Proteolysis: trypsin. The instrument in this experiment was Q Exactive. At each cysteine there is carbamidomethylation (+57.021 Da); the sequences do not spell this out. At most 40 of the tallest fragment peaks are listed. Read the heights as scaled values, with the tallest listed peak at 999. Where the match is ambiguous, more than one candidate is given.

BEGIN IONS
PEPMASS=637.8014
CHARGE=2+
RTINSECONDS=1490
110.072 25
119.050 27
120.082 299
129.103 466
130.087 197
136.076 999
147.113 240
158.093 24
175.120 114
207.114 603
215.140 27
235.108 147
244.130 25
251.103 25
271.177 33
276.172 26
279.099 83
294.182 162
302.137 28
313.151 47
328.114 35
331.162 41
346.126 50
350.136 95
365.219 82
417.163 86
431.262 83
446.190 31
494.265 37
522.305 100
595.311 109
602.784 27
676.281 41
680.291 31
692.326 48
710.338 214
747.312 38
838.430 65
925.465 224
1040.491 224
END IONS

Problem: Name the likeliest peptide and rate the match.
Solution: AYDSKDTEAFK
Conf.: confident, 99%

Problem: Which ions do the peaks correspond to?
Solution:
* 147.113 = y1
* 294.182 = y2
* 365.219 = y3
* 494.265 = y4
* 595.311 = y5
* 710.338 = y6
* 838.430 = y7
* 925.465 = y8
* 1040.491 = y9
* 235.108 = b2
* 350.136 = b3
* 680.291 = b6
* 129.103 = y1-H2O
* 130.087 = y1-NH3
* 276.172 = y2-H2O
* 692.326 = y6-H2O
* 207.114 = a2
* 244.130 = int KD
* 251.103 = int YD-CO
* 279.099 = int YD
* 302.137 = int TEA
* 313.151 = int DSK-H2O
* 328.114 = int DTE-H2O
* 331.162 = int DSK
* 346.126 = int DTE
* 417.163 = int DTEA
* 446.190 = int DSKD
* 120.082 = F immonium
* 136.076 = Y immonium